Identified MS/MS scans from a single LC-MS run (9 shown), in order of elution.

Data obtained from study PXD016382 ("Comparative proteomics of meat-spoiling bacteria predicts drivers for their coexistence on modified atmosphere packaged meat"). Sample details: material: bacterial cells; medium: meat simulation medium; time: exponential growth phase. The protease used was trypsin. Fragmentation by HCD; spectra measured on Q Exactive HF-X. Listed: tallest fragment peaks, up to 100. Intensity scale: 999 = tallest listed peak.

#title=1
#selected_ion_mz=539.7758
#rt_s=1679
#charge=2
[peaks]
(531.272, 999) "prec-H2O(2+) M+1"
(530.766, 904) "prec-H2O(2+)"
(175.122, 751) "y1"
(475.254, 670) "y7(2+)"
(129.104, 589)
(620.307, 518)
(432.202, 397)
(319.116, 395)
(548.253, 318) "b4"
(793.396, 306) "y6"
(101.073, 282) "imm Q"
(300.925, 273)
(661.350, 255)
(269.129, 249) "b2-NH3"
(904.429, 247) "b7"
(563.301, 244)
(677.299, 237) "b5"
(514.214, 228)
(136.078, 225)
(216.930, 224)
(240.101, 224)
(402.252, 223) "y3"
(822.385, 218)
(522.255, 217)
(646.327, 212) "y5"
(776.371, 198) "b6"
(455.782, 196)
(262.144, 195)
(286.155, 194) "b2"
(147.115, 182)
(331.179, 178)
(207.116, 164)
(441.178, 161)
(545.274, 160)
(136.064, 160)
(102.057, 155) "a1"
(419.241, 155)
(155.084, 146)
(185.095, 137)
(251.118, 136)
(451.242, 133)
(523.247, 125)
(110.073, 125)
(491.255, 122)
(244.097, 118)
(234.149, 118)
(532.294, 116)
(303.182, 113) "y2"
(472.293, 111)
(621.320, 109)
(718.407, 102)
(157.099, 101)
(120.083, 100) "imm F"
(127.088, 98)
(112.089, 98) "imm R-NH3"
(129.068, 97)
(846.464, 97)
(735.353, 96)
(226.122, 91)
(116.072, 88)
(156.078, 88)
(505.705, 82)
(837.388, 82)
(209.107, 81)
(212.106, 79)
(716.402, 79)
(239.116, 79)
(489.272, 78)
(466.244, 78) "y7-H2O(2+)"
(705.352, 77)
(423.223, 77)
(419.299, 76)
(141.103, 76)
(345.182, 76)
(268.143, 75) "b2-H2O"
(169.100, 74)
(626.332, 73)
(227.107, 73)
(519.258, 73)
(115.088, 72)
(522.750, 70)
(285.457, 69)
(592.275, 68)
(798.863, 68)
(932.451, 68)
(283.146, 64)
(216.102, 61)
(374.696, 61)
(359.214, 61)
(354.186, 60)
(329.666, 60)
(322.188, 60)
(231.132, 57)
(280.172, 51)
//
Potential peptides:
1. ERFDEVQR | high
Monoisotopic mass: 1077.5203 Da | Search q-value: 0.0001 | Measured neutral mass: 1077.537 Da

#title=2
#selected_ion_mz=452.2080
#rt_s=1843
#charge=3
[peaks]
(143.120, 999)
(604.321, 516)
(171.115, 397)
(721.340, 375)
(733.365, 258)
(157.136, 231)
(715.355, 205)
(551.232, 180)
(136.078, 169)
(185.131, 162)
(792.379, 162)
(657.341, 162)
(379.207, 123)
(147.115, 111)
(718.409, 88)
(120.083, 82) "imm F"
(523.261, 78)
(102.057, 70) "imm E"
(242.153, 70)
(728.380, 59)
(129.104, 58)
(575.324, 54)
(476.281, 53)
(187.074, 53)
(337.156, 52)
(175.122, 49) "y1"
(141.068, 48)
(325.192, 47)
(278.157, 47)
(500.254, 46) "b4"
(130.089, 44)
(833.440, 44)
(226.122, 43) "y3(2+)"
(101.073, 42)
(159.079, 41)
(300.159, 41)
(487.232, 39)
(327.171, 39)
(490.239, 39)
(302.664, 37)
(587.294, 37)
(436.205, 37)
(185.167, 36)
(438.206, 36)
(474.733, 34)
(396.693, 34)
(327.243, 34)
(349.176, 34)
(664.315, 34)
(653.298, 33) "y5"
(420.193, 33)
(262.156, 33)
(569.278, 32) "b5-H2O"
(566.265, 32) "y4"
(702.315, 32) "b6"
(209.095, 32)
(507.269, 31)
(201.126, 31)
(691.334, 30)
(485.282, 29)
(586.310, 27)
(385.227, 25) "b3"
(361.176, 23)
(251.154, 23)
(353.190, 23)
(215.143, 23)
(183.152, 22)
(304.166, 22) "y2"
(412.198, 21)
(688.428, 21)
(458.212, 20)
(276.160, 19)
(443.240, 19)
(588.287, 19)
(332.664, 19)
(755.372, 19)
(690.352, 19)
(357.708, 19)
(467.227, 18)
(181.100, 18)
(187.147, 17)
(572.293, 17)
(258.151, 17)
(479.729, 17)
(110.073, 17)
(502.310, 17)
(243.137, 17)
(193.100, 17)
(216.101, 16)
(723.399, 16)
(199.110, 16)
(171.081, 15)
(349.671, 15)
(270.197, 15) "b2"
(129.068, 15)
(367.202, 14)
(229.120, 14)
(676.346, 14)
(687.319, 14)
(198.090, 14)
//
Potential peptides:
1. RIDDSDSDFER | fairly high
Monoisotopic mass: 1353.5797 Da | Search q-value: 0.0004 | Measured neutral mass: 1353.602 Da
Looks chimeric with: GIEPQTMK (2+, m/z 452.24): y1 147.115, b2 171.115, y2 278.157, b3 300.159, y3 379.207, y4 507.269, y5 604.321, y6 733.365

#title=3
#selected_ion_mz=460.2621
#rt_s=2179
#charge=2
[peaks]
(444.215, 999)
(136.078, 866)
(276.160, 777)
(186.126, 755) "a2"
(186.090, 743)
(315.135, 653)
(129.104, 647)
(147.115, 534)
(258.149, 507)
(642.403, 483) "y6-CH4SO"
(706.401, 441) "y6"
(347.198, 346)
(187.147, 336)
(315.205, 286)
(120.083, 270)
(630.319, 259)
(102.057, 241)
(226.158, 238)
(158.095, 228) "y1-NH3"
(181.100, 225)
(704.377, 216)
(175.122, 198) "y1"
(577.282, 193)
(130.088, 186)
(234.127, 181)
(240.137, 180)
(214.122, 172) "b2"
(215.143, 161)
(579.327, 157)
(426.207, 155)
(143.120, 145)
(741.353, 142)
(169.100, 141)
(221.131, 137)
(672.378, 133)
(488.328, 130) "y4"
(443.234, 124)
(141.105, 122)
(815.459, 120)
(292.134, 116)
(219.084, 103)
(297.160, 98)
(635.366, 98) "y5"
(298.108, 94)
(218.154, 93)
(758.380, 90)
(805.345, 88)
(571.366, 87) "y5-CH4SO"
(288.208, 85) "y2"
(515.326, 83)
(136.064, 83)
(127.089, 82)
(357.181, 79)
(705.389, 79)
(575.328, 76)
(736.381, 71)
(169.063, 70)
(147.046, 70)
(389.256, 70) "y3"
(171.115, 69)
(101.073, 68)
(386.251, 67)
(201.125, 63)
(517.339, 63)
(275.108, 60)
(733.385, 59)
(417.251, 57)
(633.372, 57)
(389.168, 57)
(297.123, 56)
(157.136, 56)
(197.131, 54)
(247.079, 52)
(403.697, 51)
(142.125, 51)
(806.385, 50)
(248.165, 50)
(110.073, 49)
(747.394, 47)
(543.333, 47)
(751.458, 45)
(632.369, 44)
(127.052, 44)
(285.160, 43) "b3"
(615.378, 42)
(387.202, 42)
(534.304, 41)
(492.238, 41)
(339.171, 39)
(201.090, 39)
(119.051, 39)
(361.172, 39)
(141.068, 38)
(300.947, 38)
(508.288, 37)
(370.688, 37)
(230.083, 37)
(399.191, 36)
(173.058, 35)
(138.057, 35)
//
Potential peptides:
1. NVAM(+15.99)VTLR | fairly high
Monoisotopic mass: 918.4957 Da | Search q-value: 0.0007 | Measured neutral mass: 918.510 Da
Looks chimeric with: GDGLC(+57.02)ELR (2+, m/z 460.23): b2 173.058, b3 230.083, y3 417.251, y4 577.282, y6 747.394

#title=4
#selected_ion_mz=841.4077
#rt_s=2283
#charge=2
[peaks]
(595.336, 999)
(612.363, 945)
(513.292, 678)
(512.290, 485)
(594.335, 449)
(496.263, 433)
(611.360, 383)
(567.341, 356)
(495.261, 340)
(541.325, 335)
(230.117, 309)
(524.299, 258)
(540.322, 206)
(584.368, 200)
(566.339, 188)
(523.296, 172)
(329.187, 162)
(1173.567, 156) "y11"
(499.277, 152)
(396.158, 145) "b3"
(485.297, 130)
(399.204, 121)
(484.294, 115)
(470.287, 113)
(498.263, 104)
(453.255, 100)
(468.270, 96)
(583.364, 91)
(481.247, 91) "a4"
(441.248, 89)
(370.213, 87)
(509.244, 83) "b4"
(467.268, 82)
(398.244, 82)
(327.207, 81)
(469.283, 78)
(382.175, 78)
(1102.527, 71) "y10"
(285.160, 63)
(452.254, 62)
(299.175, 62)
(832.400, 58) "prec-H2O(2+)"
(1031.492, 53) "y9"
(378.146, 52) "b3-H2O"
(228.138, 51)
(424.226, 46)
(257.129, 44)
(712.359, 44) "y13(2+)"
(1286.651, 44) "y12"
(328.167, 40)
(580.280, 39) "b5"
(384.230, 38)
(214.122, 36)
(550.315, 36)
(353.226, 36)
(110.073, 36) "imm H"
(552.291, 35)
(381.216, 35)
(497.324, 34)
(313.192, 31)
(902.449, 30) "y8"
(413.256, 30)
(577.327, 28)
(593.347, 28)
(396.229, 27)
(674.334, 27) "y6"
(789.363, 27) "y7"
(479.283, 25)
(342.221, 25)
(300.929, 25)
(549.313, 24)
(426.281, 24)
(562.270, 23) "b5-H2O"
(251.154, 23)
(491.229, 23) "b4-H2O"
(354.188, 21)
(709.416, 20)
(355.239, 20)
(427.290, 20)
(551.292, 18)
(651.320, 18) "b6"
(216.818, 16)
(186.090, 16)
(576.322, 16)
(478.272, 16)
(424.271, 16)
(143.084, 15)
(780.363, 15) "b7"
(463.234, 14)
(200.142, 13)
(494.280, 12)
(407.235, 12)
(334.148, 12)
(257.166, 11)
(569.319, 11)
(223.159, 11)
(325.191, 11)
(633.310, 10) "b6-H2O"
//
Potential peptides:
1. EEHIAAEIDNAENAR | fairly high
Monoisotopic mass: 1680.7703 Da | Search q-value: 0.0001 | Measured neutral mass: 1680.801 Da

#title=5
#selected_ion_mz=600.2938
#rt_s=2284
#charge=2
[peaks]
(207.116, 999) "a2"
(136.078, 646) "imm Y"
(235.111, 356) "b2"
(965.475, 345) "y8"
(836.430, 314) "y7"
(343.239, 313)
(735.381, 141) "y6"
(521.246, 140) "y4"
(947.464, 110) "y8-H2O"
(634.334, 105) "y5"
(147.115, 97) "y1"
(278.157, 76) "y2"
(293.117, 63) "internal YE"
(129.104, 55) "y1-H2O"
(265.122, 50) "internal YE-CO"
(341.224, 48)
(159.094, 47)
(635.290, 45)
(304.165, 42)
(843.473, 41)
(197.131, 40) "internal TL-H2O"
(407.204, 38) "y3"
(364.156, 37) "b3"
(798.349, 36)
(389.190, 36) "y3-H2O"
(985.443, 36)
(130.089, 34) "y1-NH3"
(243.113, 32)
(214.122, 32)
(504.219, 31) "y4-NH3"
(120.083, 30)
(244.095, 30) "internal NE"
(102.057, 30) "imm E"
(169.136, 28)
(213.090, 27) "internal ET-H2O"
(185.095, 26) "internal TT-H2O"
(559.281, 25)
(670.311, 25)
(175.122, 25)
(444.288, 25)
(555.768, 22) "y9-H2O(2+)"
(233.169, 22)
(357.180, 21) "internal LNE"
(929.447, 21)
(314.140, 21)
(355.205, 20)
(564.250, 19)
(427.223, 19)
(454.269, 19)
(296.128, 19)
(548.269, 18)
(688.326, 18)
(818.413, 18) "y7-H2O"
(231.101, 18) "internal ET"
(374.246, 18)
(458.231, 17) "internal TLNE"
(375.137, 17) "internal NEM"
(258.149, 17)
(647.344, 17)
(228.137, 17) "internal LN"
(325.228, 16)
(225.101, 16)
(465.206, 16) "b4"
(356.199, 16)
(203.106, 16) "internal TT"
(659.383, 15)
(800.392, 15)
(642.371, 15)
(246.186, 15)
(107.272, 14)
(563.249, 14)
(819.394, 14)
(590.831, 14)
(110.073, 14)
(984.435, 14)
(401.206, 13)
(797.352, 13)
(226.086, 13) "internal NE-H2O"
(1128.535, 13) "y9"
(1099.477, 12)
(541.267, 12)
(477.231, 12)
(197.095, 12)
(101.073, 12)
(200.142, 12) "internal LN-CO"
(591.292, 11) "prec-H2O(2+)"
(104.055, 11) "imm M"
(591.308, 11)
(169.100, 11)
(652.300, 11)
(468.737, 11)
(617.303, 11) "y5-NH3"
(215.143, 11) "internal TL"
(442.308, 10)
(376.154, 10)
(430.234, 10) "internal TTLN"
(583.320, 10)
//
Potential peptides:
1. AYETTLNEMK | high
Monoisotopic mass: 1198.5540 Da | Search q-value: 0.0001 | Measured neutral mass: 1198.573 Da

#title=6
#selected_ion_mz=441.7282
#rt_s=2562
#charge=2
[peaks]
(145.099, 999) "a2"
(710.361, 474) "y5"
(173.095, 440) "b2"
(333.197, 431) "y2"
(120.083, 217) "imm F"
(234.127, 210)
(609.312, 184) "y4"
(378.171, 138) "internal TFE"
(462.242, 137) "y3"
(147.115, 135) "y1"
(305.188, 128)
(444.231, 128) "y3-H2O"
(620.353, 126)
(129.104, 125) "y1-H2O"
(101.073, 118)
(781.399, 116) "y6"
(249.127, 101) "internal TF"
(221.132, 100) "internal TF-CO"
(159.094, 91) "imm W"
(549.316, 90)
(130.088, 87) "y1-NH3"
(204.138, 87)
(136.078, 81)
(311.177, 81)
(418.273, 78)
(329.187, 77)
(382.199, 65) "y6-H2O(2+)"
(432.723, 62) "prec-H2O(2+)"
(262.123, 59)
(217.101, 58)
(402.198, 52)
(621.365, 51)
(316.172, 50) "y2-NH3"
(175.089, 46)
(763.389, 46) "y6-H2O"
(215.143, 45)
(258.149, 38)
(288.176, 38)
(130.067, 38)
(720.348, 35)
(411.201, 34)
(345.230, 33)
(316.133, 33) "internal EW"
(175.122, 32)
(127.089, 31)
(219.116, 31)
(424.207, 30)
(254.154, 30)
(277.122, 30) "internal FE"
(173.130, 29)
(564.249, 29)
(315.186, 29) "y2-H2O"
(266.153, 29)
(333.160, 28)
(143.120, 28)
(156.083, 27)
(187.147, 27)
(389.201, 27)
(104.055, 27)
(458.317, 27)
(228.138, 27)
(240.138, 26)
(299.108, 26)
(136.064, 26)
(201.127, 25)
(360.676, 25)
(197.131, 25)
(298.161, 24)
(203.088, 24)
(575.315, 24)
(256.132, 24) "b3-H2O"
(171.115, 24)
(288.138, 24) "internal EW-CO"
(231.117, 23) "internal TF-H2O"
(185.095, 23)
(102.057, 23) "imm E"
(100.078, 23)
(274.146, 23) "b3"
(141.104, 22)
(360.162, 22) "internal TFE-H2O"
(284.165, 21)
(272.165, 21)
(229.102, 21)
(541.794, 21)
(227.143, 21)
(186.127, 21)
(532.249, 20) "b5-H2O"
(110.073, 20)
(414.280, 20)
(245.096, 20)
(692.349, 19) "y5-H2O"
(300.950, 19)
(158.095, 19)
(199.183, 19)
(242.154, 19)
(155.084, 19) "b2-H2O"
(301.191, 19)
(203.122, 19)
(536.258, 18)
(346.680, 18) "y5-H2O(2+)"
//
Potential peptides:
1. TATFEWK | high
Monoisotopic mass: 881.4283 Da | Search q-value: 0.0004 | Measured neutral mass: 881.442 Da

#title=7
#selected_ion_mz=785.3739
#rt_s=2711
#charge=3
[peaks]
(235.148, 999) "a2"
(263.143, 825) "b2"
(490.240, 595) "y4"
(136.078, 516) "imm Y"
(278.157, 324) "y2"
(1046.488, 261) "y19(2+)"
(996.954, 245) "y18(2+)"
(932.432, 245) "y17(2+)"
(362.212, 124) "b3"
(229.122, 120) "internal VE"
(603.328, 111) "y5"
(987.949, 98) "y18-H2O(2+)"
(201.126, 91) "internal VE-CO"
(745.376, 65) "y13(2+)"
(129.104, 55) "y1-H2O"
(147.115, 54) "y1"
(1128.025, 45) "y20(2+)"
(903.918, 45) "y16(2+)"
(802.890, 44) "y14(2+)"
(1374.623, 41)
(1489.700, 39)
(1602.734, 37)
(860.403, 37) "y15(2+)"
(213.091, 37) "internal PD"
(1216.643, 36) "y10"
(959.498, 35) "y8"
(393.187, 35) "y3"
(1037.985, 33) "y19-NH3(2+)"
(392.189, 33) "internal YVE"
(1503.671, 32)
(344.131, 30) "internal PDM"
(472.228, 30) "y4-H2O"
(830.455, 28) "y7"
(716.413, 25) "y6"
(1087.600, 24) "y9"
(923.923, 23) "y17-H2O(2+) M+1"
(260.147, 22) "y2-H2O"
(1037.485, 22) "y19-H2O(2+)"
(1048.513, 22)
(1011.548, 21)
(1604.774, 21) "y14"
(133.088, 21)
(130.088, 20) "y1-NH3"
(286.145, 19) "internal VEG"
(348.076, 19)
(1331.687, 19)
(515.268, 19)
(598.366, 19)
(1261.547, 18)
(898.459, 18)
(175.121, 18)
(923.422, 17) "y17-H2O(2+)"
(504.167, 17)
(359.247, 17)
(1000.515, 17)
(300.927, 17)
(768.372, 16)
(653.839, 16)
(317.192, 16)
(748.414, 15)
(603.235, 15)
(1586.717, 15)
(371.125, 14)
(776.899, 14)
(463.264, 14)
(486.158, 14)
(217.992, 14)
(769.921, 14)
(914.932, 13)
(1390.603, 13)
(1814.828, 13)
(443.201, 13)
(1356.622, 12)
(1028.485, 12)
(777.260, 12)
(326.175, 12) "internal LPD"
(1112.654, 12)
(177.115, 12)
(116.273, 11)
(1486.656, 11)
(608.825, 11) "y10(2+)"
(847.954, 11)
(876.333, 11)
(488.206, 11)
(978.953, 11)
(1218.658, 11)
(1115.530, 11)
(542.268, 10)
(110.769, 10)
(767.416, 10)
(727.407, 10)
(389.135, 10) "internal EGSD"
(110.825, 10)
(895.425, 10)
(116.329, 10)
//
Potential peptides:
1. VYVEGSDDGTDEKENILPDMK | high
Monoisotopic mass: 2353.0631 Da | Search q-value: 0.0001 | Measured neutral mass: 2353.100 Da

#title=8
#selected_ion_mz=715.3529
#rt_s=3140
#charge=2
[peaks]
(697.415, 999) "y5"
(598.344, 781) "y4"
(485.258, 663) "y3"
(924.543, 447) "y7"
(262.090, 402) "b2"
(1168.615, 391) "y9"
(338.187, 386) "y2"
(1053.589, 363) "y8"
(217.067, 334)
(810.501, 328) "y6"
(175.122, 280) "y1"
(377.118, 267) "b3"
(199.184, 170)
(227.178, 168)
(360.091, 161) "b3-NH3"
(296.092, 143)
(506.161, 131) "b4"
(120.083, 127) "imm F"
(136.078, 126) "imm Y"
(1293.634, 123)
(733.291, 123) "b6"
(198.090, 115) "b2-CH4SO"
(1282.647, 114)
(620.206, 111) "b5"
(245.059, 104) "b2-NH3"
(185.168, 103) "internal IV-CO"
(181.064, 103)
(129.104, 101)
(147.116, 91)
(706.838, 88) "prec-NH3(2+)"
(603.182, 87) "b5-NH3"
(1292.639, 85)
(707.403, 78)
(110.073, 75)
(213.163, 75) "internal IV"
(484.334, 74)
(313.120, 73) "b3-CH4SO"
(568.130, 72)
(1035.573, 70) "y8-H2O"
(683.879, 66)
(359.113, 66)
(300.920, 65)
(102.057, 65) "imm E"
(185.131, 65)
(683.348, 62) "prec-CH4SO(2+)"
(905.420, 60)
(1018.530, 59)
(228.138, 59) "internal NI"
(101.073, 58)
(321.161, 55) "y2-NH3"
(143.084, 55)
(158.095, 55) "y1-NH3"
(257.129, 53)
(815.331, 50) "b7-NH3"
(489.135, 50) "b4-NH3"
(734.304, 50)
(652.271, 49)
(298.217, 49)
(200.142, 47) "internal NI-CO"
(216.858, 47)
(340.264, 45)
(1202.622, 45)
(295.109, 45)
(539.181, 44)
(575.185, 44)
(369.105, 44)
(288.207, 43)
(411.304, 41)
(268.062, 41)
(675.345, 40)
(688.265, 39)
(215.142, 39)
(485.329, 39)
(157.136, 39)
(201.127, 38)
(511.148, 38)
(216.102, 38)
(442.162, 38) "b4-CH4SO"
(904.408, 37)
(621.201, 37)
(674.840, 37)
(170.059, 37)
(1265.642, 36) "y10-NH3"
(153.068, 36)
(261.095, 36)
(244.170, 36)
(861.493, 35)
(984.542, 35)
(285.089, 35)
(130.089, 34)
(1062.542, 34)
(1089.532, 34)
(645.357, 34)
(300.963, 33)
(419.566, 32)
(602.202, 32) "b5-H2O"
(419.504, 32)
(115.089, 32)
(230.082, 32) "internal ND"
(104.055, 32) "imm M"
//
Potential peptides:
1. M(+15.99)NDENIVLFYR | high
Monoisotopic mass: 1428.6708 Da | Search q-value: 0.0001 | Measured neutral mass: 1428.691 Da

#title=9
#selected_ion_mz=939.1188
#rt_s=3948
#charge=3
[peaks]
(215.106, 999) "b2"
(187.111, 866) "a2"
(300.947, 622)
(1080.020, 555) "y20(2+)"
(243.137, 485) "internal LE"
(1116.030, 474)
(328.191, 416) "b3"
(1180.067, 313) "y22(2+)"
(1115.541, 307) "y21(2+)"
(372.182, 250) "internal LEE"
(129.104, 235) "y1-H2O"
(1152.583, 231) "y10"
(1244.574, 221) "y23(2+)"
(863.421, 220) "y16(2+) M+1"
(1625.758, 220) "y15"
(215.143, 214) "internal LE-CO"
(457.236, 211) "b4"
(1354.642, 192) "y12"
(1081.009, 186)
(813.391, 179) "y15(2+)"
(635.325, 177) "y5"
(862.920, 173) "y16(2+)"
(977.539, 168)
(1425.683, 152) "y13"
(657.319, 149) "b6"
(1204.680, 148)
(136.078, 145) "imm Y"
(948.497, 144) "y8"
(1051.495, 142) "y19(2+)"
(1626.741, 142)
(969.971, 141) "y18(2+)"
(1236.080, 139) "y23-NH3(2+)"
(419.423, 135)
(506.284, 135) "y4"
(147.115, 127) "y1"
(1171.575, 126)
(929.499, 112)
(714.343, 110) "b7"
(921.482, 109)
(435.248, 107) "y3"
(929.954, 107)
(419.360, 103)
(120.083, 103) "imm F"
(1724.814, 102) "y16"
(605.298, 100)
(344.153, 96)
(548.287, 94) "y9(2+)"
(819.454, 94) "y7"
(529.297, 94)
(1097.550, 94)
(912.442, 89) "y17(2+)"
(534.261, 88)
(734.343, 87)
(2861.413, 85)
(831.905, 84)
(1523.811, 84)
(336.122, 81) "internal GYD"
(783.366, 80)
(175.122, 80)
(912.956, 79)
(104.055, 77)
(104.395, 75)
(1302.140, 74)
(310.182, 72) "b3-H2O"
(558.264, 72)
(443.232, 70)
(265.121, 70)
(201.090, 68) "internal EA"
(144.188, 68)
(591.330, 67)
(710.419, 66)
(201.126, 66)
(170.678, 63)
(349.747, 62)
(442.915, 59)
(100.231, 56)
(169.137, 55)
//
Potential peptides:
1. DVLEEAGYDVVAEASDGFEAIEAC(+57.02)KK | high
Monoisotopic mass: 2814.2906 Da | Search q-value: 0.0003 | Measured neutral mass: 2814.335 Da